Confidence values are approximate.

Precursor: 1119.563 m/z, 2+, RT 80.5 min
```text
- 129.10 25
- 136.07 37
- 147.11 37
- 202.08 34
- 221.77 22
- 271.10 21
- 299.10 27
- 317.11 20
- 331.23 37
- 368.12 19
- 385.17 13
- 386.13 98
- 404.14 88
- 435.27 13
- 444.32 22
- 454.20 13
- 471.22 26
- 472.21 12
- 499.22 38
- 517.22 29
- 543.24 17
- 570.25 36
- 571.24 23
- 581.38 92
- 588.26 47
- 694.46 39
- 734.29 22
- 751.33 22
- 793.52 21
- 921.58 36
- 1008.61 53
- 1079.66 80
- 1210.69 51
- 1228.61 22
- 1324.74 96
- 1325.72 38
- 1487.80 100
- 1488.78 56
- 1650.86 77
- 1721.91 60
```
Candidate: DSNSLAYYNMASGAVIHLALK
Confidence in the match: 0.99
Lower-ranked matches: -
Modifications: none; Formula: C99H156N26O31S; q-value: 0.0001; Taxon: Mus musculus; Observed mass: 2237.111 Da; Order not shown by the fragments: D1-N3, G13-A14, A19-L20
Explained peaks:
- 129.10: y1-H2O
- 136.07: immonium Y
- 147.11: y1
- 202.08: internal-SN
- 299.10: b3-H2O
- 317.11: b3
- 331.23: y3
- 386.13: b4-H2O
- 404.14: b4
- 435.27: internal-IHLA
- 444.32: y4
- 499.22: b5-H2O
- 517.22: b5
- 570.25: b6-H2O
- 571.24: b6-NH3
- 581.38: y5
- 588.26: b6
- 694.46: y6
- 734.29: b7-NH3
- 751.33: b7
- 793.52: y7
- 921.58: y9
- 1008.61: y10
- 1079.66: y11
- 1210.69: y12
- 1324.74: y13
- 1487.80: y14
- 1650.86: y15
- 1721.91: y16

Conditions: The sample was sourced from Mus musculus. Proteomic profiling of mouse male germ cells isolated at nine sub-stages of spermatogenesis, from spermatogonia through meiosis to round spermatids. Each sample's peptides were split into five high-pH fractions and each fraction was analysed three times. Sample conditions: material: male germ cells; fraction: fraction 5. Peptides were produced with trypsin as the protease. For these measurements the instrument was Q Exactive HF and fragmentation was done by HCD.